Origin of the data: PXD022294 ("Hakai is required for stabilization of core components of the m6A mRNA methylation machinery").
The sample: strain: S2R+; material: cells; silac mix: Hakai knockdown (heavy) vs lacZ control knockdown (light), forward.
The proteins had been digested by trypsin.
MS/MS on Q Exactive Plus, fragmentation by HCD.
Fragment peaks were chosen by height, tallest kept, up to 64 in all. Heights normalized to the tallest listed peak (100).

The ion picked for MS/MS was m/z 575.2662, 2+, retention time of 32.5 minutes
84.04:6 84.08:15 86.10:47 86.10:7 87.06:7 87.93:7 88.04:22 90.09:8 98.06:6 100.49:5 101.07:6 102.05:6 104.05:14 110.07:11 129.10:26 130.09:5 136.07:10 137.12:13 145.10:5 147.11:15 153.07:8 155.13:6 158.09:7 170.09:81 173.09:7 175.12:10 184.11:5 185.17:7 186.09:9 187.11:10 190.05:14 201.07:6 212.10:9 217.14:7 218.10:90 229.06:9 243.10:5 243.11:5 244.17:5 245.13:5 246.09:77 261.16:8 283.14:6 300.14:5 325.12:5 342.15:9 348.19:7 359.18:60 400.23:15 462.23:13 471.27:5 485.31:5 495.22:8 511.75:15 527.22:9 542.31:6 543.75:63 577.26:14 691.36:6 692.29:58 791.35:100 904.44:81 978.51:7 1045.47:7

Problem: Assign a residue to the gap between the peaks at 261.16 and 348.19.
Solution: Difference 87.03, in line with serine (S) (residue mass 87.03).

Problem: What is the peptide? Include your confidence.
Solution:
1) NMLVDDNSNK: 0.99

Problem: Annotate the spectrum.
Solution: y1 +K = 147.11, y2 +N = 261.16, y3 +S = 348.19, y4 +N = 462.23, y5 +D = 577.26, y6 +D = 692.29, y7 +V = 791.35, y8 +L = 904.44, b2 +NM = 246.09, b3 +L = 359.18, y1-18 = 129.10, y1-17 = 130.09, b2-17 = 229.06, b3-17 = 342.15, a1 = 87.06, a2 = 218.10, internal ML-28 = 217.14, internal ML = 245.13, imm K-17 = 84.08, imm L/I = 86.10, imm D = 88.04, imm M = 104.05

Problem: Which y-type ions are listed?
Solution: y1, y2, y3, y4, y5, y6, y7 and y8.